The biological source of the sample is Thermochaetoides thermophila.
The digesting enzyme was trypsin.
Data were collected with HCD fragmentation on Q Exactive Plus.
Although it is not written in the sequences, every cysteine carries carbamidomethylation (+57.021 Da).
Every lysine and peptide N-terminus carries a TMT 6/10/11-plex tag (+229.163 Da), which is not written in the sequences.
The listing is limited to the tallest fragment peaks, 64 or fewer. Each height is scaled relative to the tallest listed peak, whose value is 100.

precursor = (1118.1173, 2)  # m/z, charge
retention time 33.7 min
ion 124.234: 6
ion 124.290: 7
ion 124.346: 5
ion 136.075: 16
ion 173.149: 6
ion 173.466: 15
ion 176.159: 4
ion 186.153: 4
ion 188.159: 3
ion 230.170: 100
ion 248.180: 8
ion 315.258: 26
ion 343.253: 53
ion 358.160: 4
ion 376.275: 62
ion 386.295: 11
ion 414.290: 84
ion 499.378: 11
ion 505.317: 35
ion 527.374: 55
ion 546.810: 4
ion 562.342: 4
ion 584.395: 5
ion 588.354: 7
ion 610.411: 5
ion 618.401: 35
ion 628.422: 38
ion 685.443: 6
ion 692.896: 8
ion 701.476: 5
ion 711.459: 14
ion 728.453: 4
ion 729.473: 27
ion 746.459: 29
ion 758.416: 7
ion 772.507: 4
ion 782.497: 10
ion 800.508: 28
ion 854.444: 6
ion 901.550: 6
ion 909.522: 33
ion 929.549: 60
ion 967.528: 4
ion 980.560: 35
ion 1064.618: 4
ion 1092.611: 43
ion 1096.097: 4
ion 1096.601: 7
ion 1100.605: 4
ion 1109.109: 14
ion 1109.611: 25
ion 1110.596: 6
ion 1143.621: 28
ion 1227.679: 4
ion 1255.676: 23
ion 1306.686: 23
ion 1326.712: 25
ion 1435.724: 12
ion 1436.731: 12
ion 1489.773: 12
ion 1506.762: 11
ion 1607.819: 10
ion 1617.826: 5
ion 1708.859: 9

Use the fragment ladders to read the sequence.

Precursor record: m/z 1118.1173 | charge 2+ | neutral mass 2234.220 Da.

y ions read from the C-terminal end; the starting point is water plus a proton (19.018):
y1 376.275: +357.257 = K(+229.16)
y2 505.317: +129.042 = E
y3 618.401: +113.084 = L/I
y4 746.459: +128.058 = Q
y5 909.522: +163.063 = Y
y6 980.560: +71.038 = A
y7 1143.621: +163.061 = Y
y8 1306.686: +163.065 = Y
y9 1435.724: +129.038 = E
y10 1506.762: +71.038 = A
y11 1607.819: +101.057 = T
y12 1708.859: +101.040 = T
How far from the last y ion to MH+? 526.37 = unidentified residues

b series, reading in from the N-terminus, initial value a proton (1.007):
b1 343.253: +342.246 = L/I with the terminal +229.16
b2 414.290: +71.037 = A
b3 527.374: +113.084 = L/I
b4 628.422: +101.048 = T
b5 729.473: +101.051 = T
b6 800.508: +71.035 = A
b7 929.549: +129.041 = E
b8 1092.611: +163.062 = Y
b9 1255.676: +163.065 = Y
b10 1326.712: +71.036 = A
b11 1489.773: +163.061 = Y
b12 1617.826: +128.053 = Q
From the last b ion up to MH+ less water: 599.39 = unidentified residues

The matching sequence is LALTTAEYYAYQLEK, which has a calculated mass of 2234.224 Da. Note that the steps do not separate L from I.

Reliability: very strong
Ion assignments: Y immonium (136.075); intact tag (230.170); a1 (315.258); b1 (343.253); y1 (376.275); a2 (386.295); b2 (414.290); a3 (499.378); y2 (505.317); b3 (527.374); b4-H2O (610.411); y3 (618.401); b4 (628.422); a5 (701.476); b5-H2O (711.459); y4-H2O (728.453); b5 (729.473); y4 (746.459); a6 (772.507); b6-H2O (782.497); b6 (800.508); a7 (901.550); y5 (909.522); b7 (929.549); y6 (980.560); a8 (1064.618); b8 (1092.611); precursor-H2O 2+ (1109.109); precursor-NH3 2+ (1109.611); y7 (1143.621); a9 (1227.679); b9 (1255.676); y8 (1306.686); b10 (1326.712); y9 (1435.724); y9 iso1 (1436.731); b11 (1489.773); y10 (1506.762); y11 (1607.819); b12 (1617.826); y12 (1708.859)